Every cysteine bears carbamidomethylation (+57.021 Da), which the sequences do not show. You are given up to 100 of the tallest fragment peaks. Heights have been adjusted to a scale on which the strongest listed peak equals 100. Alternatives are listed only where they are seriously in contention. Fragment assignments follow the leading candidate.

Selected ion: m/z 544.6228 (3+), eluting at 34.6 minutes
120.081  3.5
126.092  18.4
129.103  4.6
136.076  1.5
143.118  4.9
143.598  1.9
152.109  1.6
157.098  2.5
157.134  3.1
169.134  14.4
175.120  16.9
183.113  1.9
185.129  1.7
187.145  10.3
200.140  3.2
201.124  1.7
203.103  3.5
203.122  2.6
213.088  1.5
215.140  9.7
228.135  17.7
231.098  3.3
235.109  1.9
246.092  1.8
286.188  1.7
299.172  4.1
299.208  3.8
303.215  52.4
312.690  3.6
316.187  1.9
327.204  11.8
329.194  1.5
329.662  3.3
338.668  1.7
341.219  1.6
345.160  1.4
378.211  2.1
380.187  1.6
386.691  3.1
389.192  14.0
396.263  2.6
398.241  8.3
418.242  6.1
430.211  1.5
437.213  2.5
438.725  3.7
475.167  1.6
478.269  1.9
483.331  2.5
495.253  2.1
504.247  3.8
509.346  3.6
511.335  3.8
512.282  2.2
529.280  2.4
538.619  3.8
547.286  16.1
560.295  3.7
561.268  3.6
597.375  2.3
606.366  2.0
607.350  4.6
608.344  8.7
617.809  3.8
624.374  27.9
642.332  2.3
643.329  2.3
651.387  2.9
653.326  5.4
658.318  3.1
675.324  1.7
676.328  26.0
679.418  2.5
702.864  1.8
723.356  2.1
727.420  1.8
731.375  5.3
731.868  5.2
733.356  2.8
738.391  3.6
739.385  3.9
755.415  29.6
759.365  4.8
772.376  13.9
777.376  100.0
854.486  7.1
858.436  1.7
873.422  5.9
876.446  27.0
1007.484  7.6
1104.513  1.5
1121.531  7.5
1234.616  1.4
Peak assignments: 175.120: y1, 303.215: y2, 152.109: y2^2, 418.242: y3, 547.286: y4, 676.328: y5, 338.668: y5^2, 777.376: y6, 389.192: y6^2, 876.446: y7, 438.725: y7^2, 1007.484: y8, 504.247: y8^2, 1121.531: y9, 561.268: y9^2, 1234.616: y10, 617.809: y10^2, 653.326: y11^2, 702.864: y12^2, 731.375: y13^2, 228.135: b2, 327.204: b3, 398.241: b4, 286.188: y2-NH3, 143.598: y2-NH3^2, 529.280: y4-H2O, 658.318: y5-H2O, 329.662: y5-H2O^2, 759.365: y6-H2O, 380.187: y6-H2O^2, 858.436: y7-H2O, 430.211: y7-NH3^2, 1104.513: y9-NH3, 608.344: b6-NH3, 739.385: b7-NH3, 143.118: a1, 200.140: a2, 299.208: a3, 538.619: prec-H2O^3, 129.103: GV-CO internal, 157.098: GV internal, 157.134: AI-CO internal, 183.113: VT-H2O internal, 185.129: AI internal, 201.124: VT internal, 203.103: TE-CO internal, 213.088: TE-H2O internal, 231.098: TE internal, 246.092: NM internal, 299.172: AIN internal, 341.219: GVAI internal, 345.160: NMV internal, 475.167: TEED internal
Call: [+42.0106]-KGVAINMVTEEDKR
Estimated confidence: confident, 99%
PTMs: acetylation on the N-terminus; Calculated monoisotopic mass: 1630.8349 Da; Intensity explained: 66%; Bond coverage: 13 of 13; From protein: Eukaryotic initiation factor 4A-I (EIF4A1, P60842); Species: Homo sapiens; Precursor neutral mass: 1630.847 Da

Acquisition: Species: Homo sapiens. The digesting enzyme was trypsin. Fragmentation used: HCD.